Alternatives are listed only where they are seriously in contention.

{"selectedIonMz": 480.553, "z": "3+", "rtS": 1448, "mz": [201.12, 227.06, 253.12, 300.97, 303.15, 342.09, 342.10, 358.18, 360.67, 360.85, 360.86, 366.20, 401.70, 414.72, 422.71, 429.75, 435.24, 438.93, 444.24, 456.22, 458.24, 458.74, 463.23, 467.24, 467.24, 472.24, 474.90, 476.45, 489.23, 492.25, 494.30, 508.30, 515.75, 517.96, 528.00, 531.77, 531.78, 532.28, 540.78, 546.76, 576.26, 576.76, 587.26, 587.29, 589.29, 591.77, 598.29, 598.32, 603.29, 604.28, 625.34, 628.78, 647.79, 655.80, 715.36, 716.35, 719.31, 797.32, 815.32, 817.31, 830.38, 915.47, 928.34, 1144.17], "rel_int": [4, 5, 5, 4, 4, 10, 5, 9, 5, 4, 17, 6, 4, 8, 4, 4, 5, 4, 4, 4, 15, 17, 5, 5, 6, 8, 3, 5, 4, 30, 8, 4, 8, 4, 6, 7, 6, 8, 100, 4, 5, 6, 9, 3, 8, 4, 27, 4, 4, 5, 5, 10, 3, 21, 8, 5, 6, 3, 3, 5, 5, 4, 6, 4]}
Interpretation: EDDPDRSMKLSF (confident, 99%)
Bonds covered: 8 of 11
Protein: Chromogranin-A (Chga, P26339)
Protein positions: 377-388
Observed mass: 1438.637 Da
Labelled peaks:
mz,ion
253.12,y2
366.20,y3
494.30,y4
625.34,y5
492.25,y8²⁺
540.78,y9²⁺
360.86,y9³⁺
598.29,y10²⁺
655.80,y11²⁺
815.32,b7
531.77,y9-H2O²⁺
589.29,y10-H2O²⁺
227.06,b2-H2O
342.09,b3-H2O
797.32,b7-H2O
928.34,b8-H2O
628.78,b11-H2O²⁺
456.22,int PDRS
587.26,int PDRSM
532.28,y9-H2O²⁺ iso1

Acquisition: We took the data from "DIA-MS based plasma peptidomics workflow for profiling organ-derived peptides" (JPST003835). Organism: Mus musculus. Experimental condition: material: pancreas; extract: endogenous peptide extract. Was there a digestion step? No, the peptides were measured without protease treatment. Instrument of acquisition: timsTOF HT.